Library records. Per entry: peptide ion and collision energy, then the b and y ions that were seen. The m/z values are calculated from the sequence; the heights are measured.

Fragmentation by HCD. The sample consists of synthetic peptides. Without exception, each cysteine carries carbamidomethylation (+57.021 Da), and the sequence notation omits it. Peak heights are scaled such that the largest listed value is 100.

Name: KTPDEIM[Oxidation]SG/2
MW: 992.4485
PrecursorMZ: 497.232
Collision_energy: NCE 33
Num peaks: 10
163.071 100 y2
230.150 28 b2
310.107 37 y3
327.203 4 b3
416.199 8 b7++
442.230 12 b4
571.272 54 b5
684.356 96 b6
764.313 14 y7
831.392 22 b7

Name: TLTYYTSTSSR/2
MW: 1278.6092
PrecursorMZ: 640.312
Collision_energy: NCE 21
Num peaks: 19
175.119 2 y1
215.139 84 b2
262.151 4 y2
316.187 40 b3
349.183 9 y3
401.190 2 y7++
450.231 10 y4
479.250 11 b4
482.722 3 y8++
533.246 59 y9++
537.263 28 y5
589.788 5 y10++
638.310 69 y6
642.313 12 b5
743.361 4 b6
801.374 81 y7
830.393 1 b7
964.437 49 y8
1065.485 100 y9

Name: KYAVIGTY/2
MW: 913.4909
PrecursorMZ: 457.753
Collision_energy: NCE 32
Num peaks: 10
182.081 100 y1
283.129 20 y2
292.166 4 b2
340.150 3 y3
363.203 8 b3
453.234 1 y4
462.271 26 b4
575.355 15 b5
632.377 16 b6
733.424 11 b7

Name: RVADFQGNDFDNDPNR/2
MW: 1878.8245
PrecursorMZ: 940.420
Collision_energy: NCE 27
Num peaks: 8
386.215 100 y3
442.241 27 b4
615.284 18 y5
877.380 18 y7
1003.459 18 b9
1265.555 18 b11
1438.598 18 y12
1494.624 82 b13

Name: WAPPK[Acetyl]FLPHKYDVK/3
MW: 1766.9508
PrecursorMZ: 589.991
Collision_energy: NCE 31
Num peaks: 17
147.113 18 y1
246.181 54 y2
258.124 20 b2
361.208 4 y3
443.743 3 y7++
524.271 11 y4
652.366 8 y5
658.872 4 y10++
707.398 31 y11++
755.924 100 y12++
789.425 4 y6
791.443 6 y13++
886.478 17 y7
999.562 3 y8
1146.631 6 y9
1316.736 1 y10
1413.789 3 y11

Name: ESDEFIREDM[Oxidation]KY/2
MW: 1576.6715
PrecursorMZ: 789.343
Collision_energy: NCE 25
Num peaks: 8
310.176 40 y2
457.212 100 y3
623.792 40 y9++
698.806 40 b11++
724.822 40 y11++
857.382 40 y6
1121.475 100 b9
1268.510 40 b10

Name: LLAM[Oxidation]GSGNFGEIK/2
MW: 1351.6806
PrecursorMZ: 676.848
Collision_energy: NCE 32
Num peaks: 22
147.113 18 y1
227.175 67 b2
260.197 21 y2
298.213 31 b3
389.239 4 y3
445.248 6 b4
446.261 17 y4
502.269 1 b5
528.245 19 y10++
563.763 16 y11++
589.301 1 b6
593.329 13 y5
620.306 4 y12++
707.372 6 y6
764.394 21 y7
851.426 20 y8
907.434 1 b9
908.447 100 y9
964.456 2 b10
1055.483 24 y10
1126.520 36 y11
1239.604 3 y12

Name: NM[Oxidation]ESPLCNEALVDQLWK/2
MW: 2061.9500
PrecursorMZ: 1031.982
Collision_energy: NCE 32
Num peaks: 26
147.113 10 y1
262.086 100 b2
333.192 38 y2
391.128 47 b3
446.276 17 y3
478.160 39 b4
574.335 31 y4
575.213 3 b5
688.297 9 b6
689.362 53 y5
788.430 34 y6
793.406 26 y13++
836.922 4 y14++
848.328 4 b7
901.514 30 y7
972.551 30 y8
1091.413 2 b9
1101.594 17 y9
1162.450 3 b10
1215.637 24 y10
1275.534 3 b11
1375.667 36 y11
1488.752 7 y12
1585.804 74 y13
1672.836 19 y14
1801.879 5 y15

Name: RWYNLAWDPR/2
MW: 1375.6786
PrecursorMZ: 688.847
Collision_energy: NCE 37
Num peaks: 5
175.119 20 y1
272.172 100 y2
804.415 1 b6
990.494 2 b7
1105.521 31 b8

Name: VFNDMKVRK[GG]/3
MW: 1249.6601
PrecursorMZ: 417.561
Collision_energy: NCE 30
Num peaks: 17
247.144 10 b2
261.156 8 y1
322.714 5 y4++
361.187 1 b3
388.234 31 y5++
417.257 47 y2
445.747 25 y6++
476.214 3 b4
495.763 2 b8++
502.769 67 y7++
516.325 37 y3
576.303 100 y8++
644.420 37 y4
735.349 2 b6
775.461 24 y5
890.488 28 y6
1004.531 5 y7

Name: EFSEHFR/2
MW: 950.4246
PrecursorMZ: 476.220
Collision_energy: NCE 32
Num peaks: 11
175.119 21 y1
277.118 5 b2
294.648 3 y4++
322.187 41 y2
338.164 27 y5++
411.698 16 y6++
459.246 54 y3
588.289 26 y4
675.321 100 y5
777.320 2 b6
822.389 9 y6

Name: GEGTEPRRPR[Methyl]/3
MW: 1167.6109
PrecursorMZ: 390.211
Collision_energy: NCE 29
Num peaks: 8
187.071 17 b2
189.135 5 y1
286.187 4 y2
348.225 35 y5++
412.746 2 y6++
463.270 8 y7++
491.781 100 y8++
556.302 3 y9++

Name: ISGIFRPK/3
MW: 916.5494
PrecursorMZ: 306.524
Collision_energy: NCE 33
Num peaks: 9
147.113 7 y1
244.166 18 y2
258.145 2 b3
274.171 2 y4++
330.713 3 y5++
400.267 13 y3
547.335 100 y4
660.419 13 y5
717.441 17 y6